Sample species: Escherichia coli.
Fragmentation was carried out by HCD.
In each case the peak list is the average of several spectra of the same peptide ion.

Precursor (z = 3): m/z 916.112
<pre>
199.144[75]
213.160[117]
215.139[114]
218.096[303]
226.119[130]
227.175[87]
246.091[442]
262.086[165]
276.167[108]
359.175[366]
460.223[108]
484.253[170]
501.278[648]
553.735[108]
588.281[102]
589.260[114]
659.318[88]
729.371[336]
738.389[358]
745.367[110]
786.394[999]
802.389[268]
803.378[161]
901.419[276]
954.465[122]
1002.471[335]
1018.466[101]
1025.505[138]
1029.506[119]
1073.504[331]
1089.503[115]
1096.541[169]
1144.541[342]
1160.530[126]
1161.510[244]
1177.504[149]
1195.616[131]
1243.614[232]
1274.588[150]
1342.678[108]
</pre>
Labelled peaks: 276.167 is y2, 501.278 is y4, 729.371 is y6, 786.394 is y7, 901.419 is y8, 1002.471 is y9, 1073.504 is y10, 1144.541 is y11, 1243.614 is y12, 1342.678 is y13, 246.091 is b2, 359.175 is b3, 460.223 is b4, 588.281 is b6, 659.318 is b7, 484.253 is y4-NH3, 218.096 is a2, 199.144 is int. VV, 213.160 is int. LV, 215.139 is int. IT, 226.119 is int. PQ, 227.175 is int. IL
Rank 1: NMITGAAQ[+0.9840]M[+15.9949]DGAILVVAATDGPMPQTR
How sure: probable
Mods: deamidation on Q8 and oxidation on M9
Elemental formula: C114H192N32O40S3
Monoisotopic mass: 2745.3136 Da
Matched intensity: 67%
Order taken from the database: N1-M2, G5-A6, Q8-L14, P22-M23, P24-Q25, T26-R27